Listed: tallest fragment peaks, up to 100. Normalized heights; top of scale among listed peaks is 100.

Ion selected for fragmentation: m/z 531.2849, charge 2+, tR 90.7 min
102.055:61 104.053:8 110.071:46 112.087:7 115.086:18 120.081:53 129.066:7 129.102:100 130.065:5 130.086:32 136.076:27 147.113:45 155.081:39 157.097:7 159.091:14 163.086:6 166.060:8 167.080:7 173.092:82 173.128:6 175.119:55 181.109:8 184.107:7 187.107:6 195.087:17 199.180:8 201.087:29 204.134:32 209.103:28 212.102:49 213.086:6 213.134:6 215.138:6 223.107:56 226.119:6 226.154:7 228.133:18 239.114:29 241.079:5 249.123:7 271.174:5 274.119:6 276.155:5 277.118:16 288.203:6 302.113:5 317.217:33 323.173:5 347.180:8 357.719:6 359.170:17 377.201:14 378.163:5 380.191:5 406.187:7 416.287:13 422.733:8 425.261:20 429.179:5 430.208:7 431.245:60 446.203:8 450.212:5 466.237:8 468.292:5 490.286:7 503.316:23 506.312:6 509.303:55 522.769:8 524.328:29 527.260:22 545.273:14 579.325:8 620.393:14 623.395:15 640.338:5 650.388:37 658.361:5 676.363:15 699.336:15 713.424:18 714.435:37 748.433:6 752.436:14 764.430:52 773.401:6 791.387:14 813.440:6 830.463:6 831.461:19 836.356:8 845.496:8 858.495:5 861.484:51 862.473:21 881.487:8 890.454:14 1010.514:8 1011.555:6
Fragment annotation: 147.113 y1 +K, 204.134 y2 +G, 317.217 y3 +L, 416.287 y4 +V, 503.316 y5 +S, 650.388 y6 +F, 764.430 y7 +N, 861.484 y8 +P, 431.245 y8^2, 201.087 b2 +AE, 129.102 y1-H2O, 130.086 y1-NH3, 187.107 y2-NH3, 422.733 y8-NH3^2, 173.092 a2, 522.769 parent-NH3^2, 359.170 internal-PNF, 446.203 internal-PNFS, 545.273 internal-PNFSV, 102.055 imm. E, 120.081 imm. F
Possible sequences:
- AEPNFSVLGK: 99%
Modifications: none | Elemental formula: C48H76N12O15 | Calculated monoisotopic mass: 1060.5553 Da | Backbone bonds with an ion: 8 of 9 | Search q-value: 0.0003 | Order not shown by the fragments: A1-E2

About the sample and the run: Proteins were subjected to digestion with trypsin. Instrument: Q Exactive.